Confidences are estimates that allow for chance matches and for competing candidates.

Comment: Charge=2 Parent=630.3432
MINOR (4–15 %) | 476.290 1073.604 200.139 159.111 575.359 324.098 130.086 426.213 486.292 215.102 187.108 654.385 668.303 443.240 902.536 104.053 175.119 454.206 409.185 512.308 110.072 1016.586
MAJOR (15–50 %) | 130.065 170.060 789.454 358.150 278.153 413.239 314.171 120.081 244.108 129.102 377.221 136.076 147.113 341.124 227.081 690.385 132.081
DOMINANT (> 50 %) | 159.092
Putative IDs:
#1 WGNIVDVVVMK | firm, 99%
Modified residues: none
Mass error: -2.0 ppm
Share of listed intensity explained: 65%
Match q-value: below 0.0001
Residues the ladder does not order: none
Ions assigned: 104.053 -> imm. M, 129.102 -> y1-H2O, 130.086 -> y1-NH3, 147.113 -> y1, 159.092 -> imm. W, 187.108 -> VD-CO internal, 215.102 -> VD internal, 244.108 -> b2, 278.153 -> y2, 314.171 -> VDV internal, 341.124 -> b3-NH3, 358.150 -> b3, 377.221 -> y3, 413.239 -> VDVV internal, 454.206 -> b4-NH3, 476.290 -> y4, 575.359 -> y5, 668.303 -> b6-NH3, 690.385 -> y6, 789.454 -> y7, 902.536 -> y8, 1016.586 -> y9, 1073.604 -> y10

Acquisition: organism=Drosophila melanogaster. The digest was prepared with trypsin. Setup: Q Exactive, HCD.